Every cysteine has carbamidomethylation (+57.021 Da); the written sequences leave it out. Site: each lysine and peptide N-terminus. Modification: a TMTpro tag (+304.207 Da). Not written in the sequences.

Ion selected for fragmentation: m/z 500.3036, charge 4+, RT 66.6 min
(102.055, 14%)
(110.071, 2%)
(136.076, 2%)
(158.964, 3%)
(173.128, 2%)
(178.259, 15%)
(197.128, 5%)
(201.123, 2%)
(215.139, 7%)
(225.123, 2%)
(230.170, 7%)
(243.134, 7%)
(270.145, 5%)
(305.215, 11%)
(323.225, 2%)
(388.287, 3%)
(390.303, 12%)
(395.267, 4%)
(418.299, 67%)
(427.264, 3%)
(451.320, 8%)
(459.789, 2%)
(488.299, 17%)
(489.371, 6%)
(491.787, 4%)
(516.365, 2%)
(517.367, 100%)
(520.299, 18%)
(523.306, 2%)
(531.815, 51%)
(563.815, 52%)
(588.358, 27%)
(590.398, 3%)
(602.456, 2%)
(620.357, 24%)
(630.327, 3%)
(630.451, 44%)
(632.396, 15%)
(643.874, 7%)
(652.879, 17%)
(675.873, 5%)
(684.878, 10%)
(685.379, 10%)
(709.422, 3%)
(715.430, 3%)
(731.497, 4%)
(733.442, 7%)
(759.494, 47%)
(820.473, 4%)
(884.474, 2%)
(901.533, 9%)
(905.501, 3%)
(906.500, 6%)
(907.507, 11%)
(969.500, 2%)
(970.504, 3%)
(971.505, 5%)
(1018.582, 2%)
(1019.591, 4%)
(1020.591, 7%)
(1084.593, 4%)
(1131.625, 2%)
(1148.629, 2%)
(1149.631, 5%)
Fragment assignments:
  451.320 y1 +K
  427.264 y4^2 +M[Oxidation]VR
  491.787 y5^2 +E
  520.299 y6^2 +G
  563.815 y7^2 +S
  620.357 y8^2 +L
  684.878 y9^2 +E
  418.299 b1 +L
  517.367 b2 +V
  630.451 b3 +L
  759.494 b4 +E
  590.398 y2-17
  395.267 y4-64^2
  459.789 y5-64^2
  488.299 y6-64^2
  531.815 y7-64^2
  588.358 y8-64^2
  652.879 y9-64^2
  675.873 y9-18^2
  390.303 a1
  489.371 a2
  602.456 a3
  731.497 a4
  173.128 internal LS-28
  201.123 internal LS
  215.139 internal LE-28
  225.123 internal LE-18
  243.134 internal LE
  102.055 imm. E
  305.215 whole tag
  685.379 y9^2 iso1
Rank 1: LVLELSGEM[Oxidation]VRK
Posterior probability: 0.99
Modified residues: oxidation on M9
Precursor mass error: +0.6 ppm
Backbone bonds with an ion: 9 of 11
Protein match: NADH dehydrogenase [ubiquinone] iron-sulfur protein 2, mitochondrial (Ndufs2, Q91WD5)
Residues: 97-108
Taxon: Mus musculus
Residues the ladder does not order: M9-R11

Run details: The origin of the sample is Mus musculus. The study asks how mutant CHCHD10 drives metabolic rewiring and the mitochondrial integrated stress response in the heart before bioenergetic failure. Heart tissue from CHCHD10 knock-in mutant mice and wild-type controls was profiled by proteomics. Conditions of this sample: material: heart. Digestion was done with trypsin. Mass spectrometer: Orbitrap Fusion Lumos. Fragmentation method: HCD.